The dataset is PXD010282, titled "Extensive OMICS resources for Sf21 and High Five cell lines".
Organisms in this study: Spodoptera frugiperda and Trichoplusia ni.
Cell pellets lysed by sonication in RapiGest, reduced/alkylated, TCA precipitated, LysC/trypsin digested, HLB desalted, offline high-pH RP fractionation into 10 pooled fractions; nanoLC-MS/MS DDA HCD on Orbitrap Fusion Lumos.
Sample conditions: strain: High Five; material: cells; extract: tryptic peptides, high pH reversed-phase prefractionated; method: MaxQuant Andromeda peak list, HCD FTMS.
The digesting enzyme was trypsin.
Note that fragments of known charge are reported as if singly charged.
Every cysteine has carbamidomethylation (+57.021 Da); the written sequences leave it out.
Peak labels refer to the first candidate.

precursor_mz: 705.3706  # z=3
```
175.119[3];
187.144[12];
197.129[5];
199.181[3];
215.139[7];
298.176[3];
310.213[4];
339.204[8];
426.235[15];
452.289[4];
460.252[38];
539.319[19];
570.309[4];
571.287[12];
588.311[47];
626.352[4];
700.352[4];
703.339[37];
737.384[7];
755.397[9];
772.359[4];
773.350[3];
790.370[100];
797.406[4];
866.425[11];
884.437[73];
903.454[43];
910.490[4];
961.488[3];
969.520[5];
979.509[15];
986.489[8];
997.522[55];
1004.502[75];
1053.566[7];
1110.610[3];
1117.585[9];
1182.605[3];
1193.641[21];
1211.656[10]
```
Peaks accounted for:
y1: 175.119
int(IT-CO): 187.144
int(IT-H2O): 197.129
int(IT): 215.139
b3: 298.176
int(PIQ): 339.204
b4: 426.235
int(PIQI): 452.289
y4: 460.252
b5: 539.319
y5-NH3: 571.287
y5: 588.311
b6: 626.352
y6: 703.339
b7-H2O: 737.384
b7: 755.397
y7-H2O: 772.359
y7-NH3: 773.350
y7: 790.370
b8-H2O: 866.425
b8: 884.437
y8: 903.454
a9: 969.520
b9-H2O: 979.509
y9-H2O: 986.489
b9: 997.522
y9: 1004.502
b10: 1110.610
y10: 1117.585
b11-H2O: 1193.641
b11: 1211.656
Best candidate: SPIQISEELITLSDQPTSR
Est. probability: 99%
Modified residues: none; Chemical formula: C90H152N24O34; Theoretical neutral mass: 2113.0903 Da; Bonds covered: 14 of 18; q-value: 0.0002; Observed mass: 2113.090 Da